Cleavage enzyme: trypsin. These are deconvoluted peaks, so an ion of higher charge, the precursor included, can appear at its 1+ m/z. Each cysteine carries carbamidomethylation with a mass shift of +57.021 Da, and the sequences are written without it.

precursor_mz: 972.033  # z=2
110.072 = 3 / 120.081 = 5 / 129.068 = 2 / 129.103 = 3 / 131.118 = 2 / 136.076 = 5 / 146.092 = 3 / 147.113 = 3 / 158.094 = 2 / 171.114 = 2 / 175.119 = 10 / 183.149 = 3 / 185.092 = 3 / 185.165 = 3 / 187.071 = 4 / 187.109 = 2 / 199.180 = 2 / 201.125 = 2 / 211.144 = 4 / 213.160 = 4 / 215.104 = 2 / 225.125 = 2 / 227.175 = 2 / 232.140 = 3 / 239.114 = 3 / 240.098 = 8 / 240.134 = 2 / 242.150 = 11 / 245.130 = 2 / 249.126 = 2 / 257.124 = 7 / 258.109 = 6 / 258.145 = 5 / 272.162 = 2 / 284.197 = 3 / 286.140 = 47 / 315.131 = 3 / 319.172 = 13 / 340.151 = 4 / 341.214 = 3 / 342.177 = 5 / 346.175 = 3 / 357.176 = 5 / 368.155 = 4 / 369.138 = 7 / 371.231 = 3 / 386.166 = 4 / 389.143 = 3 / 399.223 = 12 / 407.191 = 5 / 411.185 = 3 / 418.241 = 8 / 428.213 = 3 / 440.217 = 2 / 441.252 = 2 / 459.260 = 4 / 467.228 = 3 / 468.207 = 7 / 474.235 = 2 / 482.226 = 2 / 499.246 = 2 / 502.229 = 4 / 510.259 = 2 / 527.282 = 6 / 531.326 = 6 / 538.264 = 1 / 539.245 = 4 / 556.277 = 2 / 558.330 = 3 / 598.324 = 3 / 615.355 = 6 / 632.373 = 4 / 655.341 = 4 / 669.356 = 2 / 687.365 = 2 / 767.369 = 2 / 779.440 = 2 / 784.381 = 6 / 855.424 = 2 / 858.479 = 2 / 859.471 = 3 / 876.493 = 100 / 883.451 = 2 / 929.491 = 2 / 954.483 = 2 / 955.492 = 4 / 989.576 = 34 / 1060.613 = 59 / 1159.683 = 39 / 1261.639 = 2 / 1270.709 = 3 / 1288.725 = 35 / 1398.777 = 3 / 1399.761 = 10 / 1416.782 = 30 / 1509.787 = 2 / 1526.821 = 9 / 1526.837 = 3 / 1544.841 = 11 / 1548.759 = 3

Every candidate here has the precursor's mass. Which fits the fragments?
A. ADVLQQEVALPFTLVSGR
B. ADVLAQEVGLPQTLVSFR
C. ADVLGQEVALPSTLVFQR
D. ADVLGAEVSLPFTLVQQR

Select A (ADVLQQEVALPFTLVSGR). The counts of b and y ions that match are 22 for A, 8 for B, 7 for C and 8 for D.

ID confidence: confident, 99%
Explained peaks: 120.081 (imm. F) | 158.094 (y1-NH3) | 171.114 (int(VA)) | 175.119 (y1) | 183.149 (int(LP-CO)) | 185.165 (int(VL-CO)) | 187.071 (b2) | 187.109 (int(VS)) | 211.144 (int(LP)) | 213.160 (int(VL)) | 215.104 (int(DV)) | 232.140 (y2) | 240.098 (int(QE-H2O)) | 242.150 (int(LQ)) | 245.130 (int(PF)) | 257.124 (int(QQ)) | 258.109 (int(QE)) | 258.145 (a3) | 284.197 (int(VAL)) | 286.140 (b3) | 319.172 (y3) | 346.175 (int(PFT)) | 357.176 (int(QEV)) | 368.155 (int(QQE-H2O)) | 371.231 (a4) | 386.166 (int(QQE)) | 399.223 (b4) | 418.241 (y4) | 428.213 (int(QEVA)) | 459.260 (int(LPFT)) | 510.259 (b5-NH3) | 527.282 (b5) | 531.326 (y5) | 558.330 (int(PFTLV)) | 632.373 (y6) | 655.341 (b6) | 779.440 (y7) | 784.381 (b7) | 858.479 (y8-H2O) | 859.471 (y8-NH3) | 876.493 (y8) | 883.451 (b8) | 954.483 (b9) | 989.576 (y9) | 1060.613 (y10) | 1159.683 (y11) | 1270.709 (y12-H2O) | 1288.725 (y12) | 1398.777 (y13-H2O) | 1399.761 (y13-NH3) | 1416.782 (y13) | 1526.837 (y14-H2O) | 1544.841 (y14)